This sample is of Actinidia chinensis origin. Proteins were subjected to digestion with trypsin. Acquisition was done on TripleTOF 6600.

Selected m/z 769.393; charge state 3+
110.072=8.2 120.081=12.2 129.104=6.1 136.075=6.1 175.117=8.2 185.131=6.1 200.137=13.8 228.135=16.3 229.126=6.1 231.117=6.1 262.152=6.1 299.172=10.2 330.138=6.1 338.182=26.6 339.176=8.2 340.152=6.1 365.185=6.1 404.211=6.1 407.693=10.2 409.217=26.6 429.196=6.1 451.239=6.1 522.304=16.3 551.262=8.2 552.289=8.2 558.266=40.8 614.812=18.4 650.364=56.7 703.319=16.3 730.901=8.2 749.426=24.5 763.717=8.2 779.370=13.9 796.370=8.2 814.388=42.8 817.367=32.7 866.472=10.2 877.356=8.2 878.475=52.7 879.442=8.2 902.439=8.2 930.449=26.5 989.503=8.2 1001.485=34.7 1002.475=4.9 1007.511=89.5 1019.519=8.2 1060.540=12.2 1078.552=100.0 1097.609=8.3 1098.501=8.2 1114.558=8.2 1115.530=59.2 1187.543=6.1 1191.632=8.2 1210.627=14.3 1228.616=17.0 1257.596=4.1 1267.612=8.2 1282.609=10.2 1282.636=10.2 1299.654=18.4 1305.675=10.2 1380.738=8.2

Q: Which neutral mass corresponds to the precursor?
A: 2305.157 Da, from (m/z − 1.00728) × 3.

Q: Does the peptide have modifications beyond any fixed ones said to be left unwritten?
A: No.

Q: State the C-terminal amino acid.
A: R = arginine.

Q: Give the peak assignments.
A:
175.117: y1 +R
338.182: y2 +Y
409.217: y3 +A
522.304: y4 +I
650.364: y5 +Q
749.426: y6 +V
878.475: y7 +E
1007.511: y8 +E
1078.552: y9 +A
1191.632: y10 +L
1305.675: y11 +N
703.319: b6
817.367: b7 +N
930.449: b8 +L
1001.485: b9 +A
1115.530: b10 +N
558.266: b10^2+
1228.616: b11 +L
614.812: b11^2+
1299.654: b12 +A
779.370: b14^2+ +EE
989.503: y8-H2O
1060.540: y9-H2O
1098.501: b10-NH3
1282.636: b12-NH3
763.717: prec-NH3^3+
200.137: int LN-CO
228.135: int LN
299.172: int NLA
429.196: int AEEV
110.072: imm(H)
120.081: imm(F)
136.075: imm(Y)

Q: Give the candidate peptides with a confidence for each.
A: {"SFSHMLNLANLAEEVQIAYR": "99%"}

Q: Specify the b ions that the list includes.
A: b6, b7, b8, b9, b10, b11, b12 and b14.

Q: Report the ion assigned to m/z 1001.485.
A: m/z 1001.485 represents b9, namely the first 9 residues (SFSHMLNLA), charge 1+.